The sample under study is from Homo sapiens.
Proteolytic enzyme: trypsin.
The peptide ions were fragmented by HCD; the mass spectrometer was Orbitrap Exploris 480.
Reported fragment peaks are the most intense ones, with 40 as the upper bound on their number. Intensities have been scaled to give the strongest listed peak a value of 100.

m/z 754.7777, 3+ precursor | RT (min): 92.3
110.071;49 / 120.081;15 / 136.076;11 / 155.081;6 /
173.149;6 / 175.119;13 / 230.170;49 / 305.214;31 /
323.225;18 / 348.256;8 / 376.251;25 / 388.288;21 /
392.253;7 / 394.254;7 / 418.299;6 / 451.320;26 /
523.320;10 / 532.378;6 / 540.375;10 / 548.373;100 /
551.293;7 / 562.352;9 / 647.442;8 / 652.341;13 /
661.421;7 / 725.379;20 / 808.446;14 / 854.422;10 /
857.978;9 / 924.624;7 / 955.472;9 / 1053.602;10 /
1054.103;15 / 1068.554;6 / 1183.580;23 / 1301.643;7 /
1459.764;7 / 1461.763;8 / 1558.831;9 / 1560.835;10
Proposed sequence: [+304.2071]-AFSDETLDK[+304.2071]VPK[+304.2071] [firm, 99%]
PTMs: a TMTpro tag on the N-terminus, a TMTpro tag on K9 and a TMTpro tag on K12
Elemental formula: C84[13C]21H171N17[15N]6O30
Theoretical neutral mass: 2261.3089 Da
Mass error: +1.1 ppm
Protein: Spondin-1 (SPON1, Q9HCB6)
Protein positions: 28-39
Organism: Homo sapiens
Cleavage: one end was not made by the enzyme
Stretches of unproven order: S3-D4
Interpreted peaks:
- 451.320: y1
- 548.373: y2
- 647.442: y3
- 540.375: y4²⁺
- 376.251: b1
- 523.320: b2
- 725.379: b4
- 854.422: b5
- 955.472: b6
- 1068.554: b7
- 1183.580: b8
- 808.446: b9²⁺
- 857.978: b10²⁺
- 348.256: a1
- 532.378: internal K[+304.2071]V
- 661.421: internal LDK[+304.2071]
- 120.081: immonium F
- 305.214: whole tag